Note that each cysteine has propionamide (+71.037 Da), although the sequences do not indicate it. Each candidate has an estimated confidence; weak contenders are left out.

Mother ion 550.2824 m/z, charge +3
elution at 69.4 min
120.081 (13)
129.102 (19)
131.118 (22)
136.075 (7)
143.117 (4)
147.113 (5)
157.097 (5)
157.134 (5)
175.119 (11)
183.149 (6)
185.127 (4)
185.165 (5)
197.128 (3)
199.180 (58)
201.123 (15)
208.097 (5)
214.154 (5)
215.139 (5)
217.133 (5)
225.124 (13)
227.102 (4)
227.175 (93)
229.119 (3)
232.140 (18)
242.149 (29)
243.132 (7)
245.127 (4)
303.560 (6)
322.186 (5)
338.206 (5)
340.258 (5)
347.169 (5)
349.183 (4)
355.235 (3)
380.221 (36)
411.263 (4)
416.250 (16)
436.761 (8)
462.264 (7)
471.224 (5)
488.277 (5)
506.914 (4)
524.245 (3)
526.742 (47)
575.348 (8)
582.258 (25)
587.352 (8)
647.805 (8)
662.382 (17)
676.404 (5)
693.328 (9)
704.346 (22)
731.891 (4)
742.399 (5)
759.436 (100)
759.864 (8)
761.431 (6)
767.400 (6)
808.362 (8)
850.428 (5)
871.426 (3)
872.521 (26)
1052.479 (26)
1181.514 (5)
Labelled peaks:
526.742 y8^2
242.149 b2
1052.479 y8
582.258 y9-H2O^2
704.346 y11^2
232.140 y2
225.124 b2-NH3
120.081 immonium F
175.119 y1
693.328 y5
647.805 y10^2
759.864 y12-NH3^2
808.362 y6
347.169 y3
676.404 b6-H2O
1181.514 y9
338.206 b3-NH3
214.154 a2
355.235 b3
Top candidate: LQLLEPFDKW(diox)DGR - 90%
Elemental formula: C75H113N19O23; Calculated monoisotopic mass: 1647.8257 Da; Mass error: -0.2 ppm; Observed mass: 1647.825 Da; Stretches of unproven order: L1-Q2, P6-F7, K9-W10

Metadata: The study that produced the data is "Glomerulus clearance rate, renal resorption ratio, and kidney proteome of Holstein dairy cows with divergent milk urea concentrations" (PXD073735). Taxonomy: Bos taurus. The sample: strain: German Holstein; material: kidney cortex and medulla; medium: total mixed ration, 15% crude protein. The peptides come from proteins digested with trypsin. Analysis was carried out on Q Exactive HF.